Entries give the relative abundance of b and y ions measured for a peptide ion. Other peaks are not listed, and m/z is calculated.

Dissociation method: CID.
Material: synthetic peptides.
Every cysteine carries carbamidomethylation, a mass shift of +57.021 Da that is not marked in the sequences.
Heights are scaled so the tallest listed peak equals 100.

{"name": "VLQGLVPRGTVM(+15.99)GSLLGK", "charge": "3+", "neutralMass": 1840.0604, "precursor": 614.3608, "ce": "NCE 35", "data": {"204.134": [1, "y2"], "213.160": [5, "b2"], "259.171": [1, "y5 2+"], "317.218": [1, "y3"], "341.218": [8, "b3"], "361.199": [1, "y7 2+"], "398.240": [4, "b4"], "410.733": [1, "y8 2+"], "430.302": [1, "y4"], "460.787": [1, "b9 2+"], "511.311": [8, "b10 2+"], "511.324": [8, "b5"], "517.334": [1, "y5"], "560.846": [2, "b11 2+"], "567.819": [2, "y11 2+"], "574.356": [1, "y6"], "634.363": [1, "b12 2+"], "665.879": [36, "y13 2+"], "706.390": [1, "b14 2+"], "707.445": [1, "b7"], "721.391": [3, "y7"], "722.421": [15, "y14 2+"], "750.932": [100, "y15 2+"], "762.932": [3, "b15 2+"], "814.961": [76, "y16 2+"], "819.474": [5, "b16 2+"], "820.460": [2, "y8"], "847.985": [2, "b17 2+"], "863.546": [1, "b8"], "871.503": [5, "y17 2+"], "920.568": [1, "b9"], "921.507": [1, "y9"], "978.529": [1, "y10"], "1021.615": [1, "b10"], "1120.684": [1, "b11"], "1231.683": [1, "y12"], "1267.719": [1, "b12"], "1411.773": [1, "b14"]}}

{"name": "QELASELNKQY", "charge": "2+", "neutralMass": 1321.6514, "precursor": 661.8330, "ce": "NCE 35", "data": {"258.108": [8, "b2"], "310.140": [15, "y2"], "333.184": [1, "y5 2+"], "371.193": [15, "b3"], "438.235": [19, "y3"], "441.222": [1, "y7 2+"], "442.230": [9, "b4"], "476.740": [1, "y8 2+"], "507.267": [15, "b9 2+"], "529.262": [3, "b5"], "533.282": [3, "y9 2+"], "552.278": [27, "y4"], "571.296": [100, "b10 2+"], "658.304": [1, "b6"], "665.362": [8, "y5"], "771.388": [13, "b7"], "794.404": [13, "y6"], "881.436": [36, "y7"], "885.431": [11, "b8"], "952.473": [23, "y8"], "1013.526": [39, "b9"], "1065.557": [19, "y9"], "1141.585": [4, "b10"], "1194.600": [1, "y10"]}}

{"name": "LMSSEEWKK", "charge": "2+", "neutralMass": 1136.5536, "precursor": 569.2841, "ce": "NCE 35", "data": {"245.132": [10, "b2"], "275.208": [1, "y2"], "332.164": [4, "b3"], "360.190": [1, "y5 2+"], "419.196": [1, "b4"], "447.222": [28, "y7 2+"], "461.287": [8, "y3"], "512.742": [31, "y8 2+"], "548.238": [6, "b5"], "590.330": [5, "y4"], "677.281": [3, "b6"], "719.372": [6, "y5"], "806.404": [14, "y6"], "863.360": [3, "b7"], "893.436": [100, "y7"], "991.455": [7, "b8"], "1024.477": [5, "y8"]}}

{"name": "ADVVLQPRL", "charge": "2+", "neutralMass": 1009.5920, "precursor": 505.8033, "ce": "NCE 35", "data": {"187.071": [1, "b2"], "257.161": [1, "y4 2+"], "286.140": [20, "b3"], "288.203": [1, "y2"], "363.237": [1, "y6 2+"], "385.208": [100, "b4"], "385.256": [100, "y3"], "412.771": [18, "y7 2+"], "440.256": [9, "b8 2+"], "470.285": [11, "y8 2+"], "498.292": [9, "b5"], "513.314": [42, "y4"], "626.351": [97, "b6"], "626.398": [97, "y5"], "723.404": [1, "b7"], "725.467": [23, "y6"], "824.535": [3, "y7"], "879.505": [1, "b8"], "939.562": [1, "y8"]}}

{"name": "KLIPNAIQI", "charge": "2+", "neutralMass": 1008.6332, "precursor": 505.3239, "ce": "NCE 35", "data": {"242.186": [15, "b2"], "260.160": [12, "y2"], "319.205": [1, "b6 2+"], "355.270": [89, "b3"], "373.245": [7, "y3"], "375.747": [8, "b7 2+"], "439.777": [52, "b8 2+"], "444.282": [1, "y4"], "452.323": [3, "b4"], "558.325": [1, "y5"], "566.366": [2, "b5"], "637.403": [9, "b6"], "655.377": [100, "y6"], "750.487": [37, "b7"], "768.461": [4, "y7"], "878.546": [22, "b8"], "881.545": [1, "y8"]}}

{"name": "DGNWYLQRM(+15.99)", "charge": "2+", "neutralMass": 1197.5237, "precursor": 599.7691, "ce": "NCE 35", "data": {"173.056": [1, "b2"], "282.152": [1, "y4 2+"], "287.099": [18, "b3"], "322.154": [37, "y2"], "450.213": [66, "y3"], "473.178": [30, "b4"], "513.745": [20, "y7 2+"], "517.246": [13, "b8 2+"], "542.256": [23, "y8 2+"], "563.297": [88, "y4"], "636.241": [23, "b5"], "726.360": [100, "y5"], "749.325": [37, "b6"], "877.384": [16, "b7"], "912.440": [26, "y6"], "1026.483": [1, "y7"], "1033.485": [30, "b8"]}}

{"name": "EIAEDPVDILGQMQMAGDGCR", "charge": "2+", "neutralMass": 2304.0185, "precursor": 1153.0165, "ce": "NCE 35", "data": {"335.150": [1, "y2"], "392.171": [14, "y3"], "443.214": [2, "b4"], "507.198": [4, "y4"], "558.241": [4, "b5"], "564.219": [21, "y5"], "577.231": [1, "y10 2+"], "605.742": [1, "y11 2+"], "635.257": [20, "y6"], "655.293": [1, "b6"], "662.284": [1, "y12 2+"], "718.826": [2, "y13 2+"], "754.362": [9, "b7"], "766.297": [25, "y7"], "776.339": [4, "y14 2+"], "869.389": [8, "b8"], "874.400": [20, "y16 2+"], "894.356": [21, "y8"], "931.913": [8, "y17 2+"], "982.473": [27, "b9"], "996.435": [6, "y18 2+"], "1025.396": [40, "y9"], "1031.953": [23, "y19 2+"], "1088.495": [10, "y20 2+"], "1095.557": [29, "b10"], "1153.455": [1, "y10"], "1210.476": [100, "y11"], "1280.637": [15, "b12"], "1323.560": [54, "y12"], "1411.677": [10, "b13"], "1436.644": [18, "y13"], "1539.736": [9, "b14"], "1551.671": [27, "y14"], "1650.740": [2, "y15"], "1670.776": [8, "b15"], "1741.813": [11, "b16"], "1747.792": [22, "y16"], "1798.835": [1, "b17"], "1862.819": [6, "y17"], "1913.862": [5, "b18"], "1991.862": [1, "y18"]}}

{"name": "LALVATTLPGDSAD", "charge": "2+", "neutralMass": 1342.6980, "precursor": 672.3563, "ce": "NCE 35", "data": {"205.082": [1, "y2"], "292.114": [1, "y3"], "298.213": [2, "b3"], "397.281": [4, "b4"], "407.141": [1, "y4"], "464.162": [1, "y5"], "468.318": [6, "b5"], "561.215": [100, "y6"], "569.366": [8, "b6"], "775.347": [9, "y8"], "783.497": [61, "b8"], "876.395": [9, "y9"], "880.550": [1, "b9"], "937.572": [1, "b10"], "947.432": [8, "y10"], "1046.500": [1, "y11"], "1052.599": [4, "b11"], "1139.631": [2, "b12"], "1159.584": [1, "y12"], "1210.668": [1, "b13"], "1230.621": [1, "y13"]}}

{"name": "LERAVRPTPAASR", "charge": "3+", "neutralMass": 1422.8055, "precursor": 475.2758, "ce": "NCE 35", "data": {"167.098": [1, "y3 2+"], "175.119": [11, "y1"], "200.121": [1, "b3 2+"], "202.616": [1, "y4 2+"], "235.640": [1, "b4 2+"], "243.134": [5, "b2"], "251.143": [10, "y5 2+"], "262.151": [2, "y2"], "285.174": [1, "b5 2+"], "333.188": [9, "y3"], "350.193": [3, "y7 2+"], "363.224": [100, "b6 2+"], "399.235": [10, "b3"], "404.225": [10, "y4"], "428.243": [8, "y8 2+"], "462.275": [10, "b8 2+"], "470.272": [5, "b4"], "477.778": [1, "y9 2+"], "501.278": [72, "y5"], "513.296": [38, "y10 2+"], "569.341": [15, "b5"], "581.838": [36, "b11 2+"], "591.347": [3, "y11 2+"], "602.326": [7, "y6"], "625.354": [50, "b12 2+"], "699.378": [80, "y7"], "725.442": [3, "b6"], "1181.686": [1, "y11"]}}

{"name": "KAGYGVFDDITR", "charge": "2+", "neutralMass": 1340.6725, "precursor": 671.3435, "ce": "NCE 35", "data": {"200.139": [4, "b2"], "257.161": [3, "b3"], "276.167": [5, "y2"], "362.195": [1, "b7 2+"], "383.690": [1, "y6 2+"], "389.251": [58, "y3"], "420.224": [24, "b4"], "477.222": [9, "b9 2+"], "477.246": [9, "b5"], "504.278": [76, "y4"], "533.764": [5, "b10 2+"], "543.267": [5, "y9 2+"], "576.314": [30, "b6"], "584.288": [3, "b11 2+"], "607.296": [18, "y11 2+"], "619.305": [28, "y5"], "723.382": [10, "b7"], "766.373": [96, "y6"], "838.409": [67, "b8"], "865.441": [30, "y7"], "922.463": [100, "y8"], "953.436": [67, "b9"], "1066.520": [8, "b10"], "1085.526": [23, "y9"], "1142.548": [99, "y10"], "1167.568": [9, "b11"], "1213.585": [94, "y11"]}}

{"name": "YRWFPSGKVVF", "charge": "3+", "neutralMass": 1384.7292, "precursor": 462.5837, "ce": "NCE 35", "data": {"166.086": [59, "y1"], "265.155": [4, "y2"], "275.173": [1, "y5 2+"], "320.172": [4, "b2"], "327.163": [27, "b4 2+"], "364.223": [2, "y3"], "367.216": [89, "y7 2+"], "375.690": [26, "b5 2+"], "419.206": [28, "b6 2+"], "440.750": [22, "y8 2+"], "492.318": [2, "y4"], "506.251": [8, "b3"], "511.764": [1, "b8 2+"], "549.340": [19, "y5"], "561.298": [7, "b9 2+"], "610.832": [66, "b10 2+"], "611.840": [49, "y10 2+"], "636.372": [18, "y6"], "653.319": [100, "b4"], "733.424": [24, "y7"], "750.372": [1, "b5"], "837.404": [3, "b6"], "894.426": [1, "b7"]}}

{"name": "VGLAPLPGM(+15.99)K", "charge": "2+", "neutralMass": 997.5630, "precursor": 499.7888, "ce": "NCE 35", "data": {"147.113": [1, "y1"], "157.097": [1, "b2"], "270.181": [13, "b3"], "281.157": [1, "y5 2+"], "294.148": [1, "y2"], "329.683": [7, "y6 2+"], "341.218": [35, "b4"], "351.170": [1, "y3"], "365.202": [2, "y7 2+"], "421.744": [7, "y8 2+"], "438.271": [1, "b5"], "448.222": [17, "y4"], "450.255": [2, "y9 2+"], "551.355": [13, "b6"], "561.307": [1, "y5"], "648.408": [1, "b7"], "658.359": [100, "y6"], "705.429": [1, "b8"], "729.396": [18, "y7"], "842.480": [2, "y8"], "852.465": [1, "b9"], "899.502": [2, "y9"]}}

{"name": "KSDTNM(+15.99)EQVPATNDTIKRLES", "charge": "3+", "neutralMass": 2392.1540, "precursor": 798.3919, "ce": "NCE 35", "data": {"235.092": [1, "y2"], "252.642": [1, "y4 2+"], "331.161": [2, "b3"], "347.147": [1, "b6 2+"], "348.177": [2, "y3"], "373.232": [3, "y6 2+"], "411.669": [1, "b7 2+"], "432.209": [1, "b4"], "475.698": [4, "b8 2+"], "481.269": [1, "y8 2+"], "504.278": [7, "y4"], "525.232": [4, "b9 2+"], "538.291": [3, "y9 2+"], "546.252": [4, "b5"], "588.815": [5, "y10 2+"], "609.277": [1, "b11 2+"], "624.333": [11, "y11 2+"], "632.373": [10, "y5"], "672.859": [26, "y12 2+"], "693.287": [10, "b6"], "716.822": [9, "b13 2+"], "722.394": [17, "y13 2+"], "745.457": [100, "y6"], "786.423": [20, "y14 2+"], "822.330": [2, "b7"], "846.504": [3, "y7"], "881.402": [3, "b16 2+"], "924.462": [2, "y16 2+"], "950.388": [7, "b8"], "961.531": [5, "y8"], "981.483": [4, "y17 2+"], "1023.500": [4, "b18 2+"], "1049.457": [10, "b9"], "1075.574": [8, "y9"], "1089.521": [5, "y19 2+"], "1133.037": [5, "y20 2+"], "1144.563": [1, "b20 2+"], "1146.510": [1, "b10"], "1176.622": [7, "y10"], "1217.547": [2, "b11"], "1247.659": [3, "y11"], "1318.594": [1, "b12"], "1344.712": [8, "y12"], "1443.780": [1, "y13"], "1547.664": [1, "b14"], "1571.839": [1, "y14"], "1700.881": [1, "y15"]}}

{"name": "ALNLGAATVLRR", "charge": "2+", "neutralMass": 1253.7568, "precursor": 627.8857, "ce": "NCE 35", "data": {"185.128": [4, "b2"], "299.171": [63, "b3"], "331.220": [12, "y2"], "358.232": [2, "y6 2+"], "412.255": [10, "b4"], "422.262": [17, "y8 2+"], "444.304": [10, "y3"], "469.277": [8, "b5"], "478.804": [42, "y9 2+"], "535.825": [60, "y10 2+"], "540.314": [22, "b6"], "543.373": [21, "y4"], "592.367": [25, "y11 2+"], "611.351": [24, "b7"], "644.420": [16, "y5"], "712.399": [4, "b8"], "715.457": [16, "y6"], "786.494": [12, "y7"], "811.467": [6, "b9"], "843.516": [45, "y8"], "924.551": [1, "b10"], "956.600": [16, "y9"], "1070.643": [2, "y10"], "1080.652": [100, "b11"]}}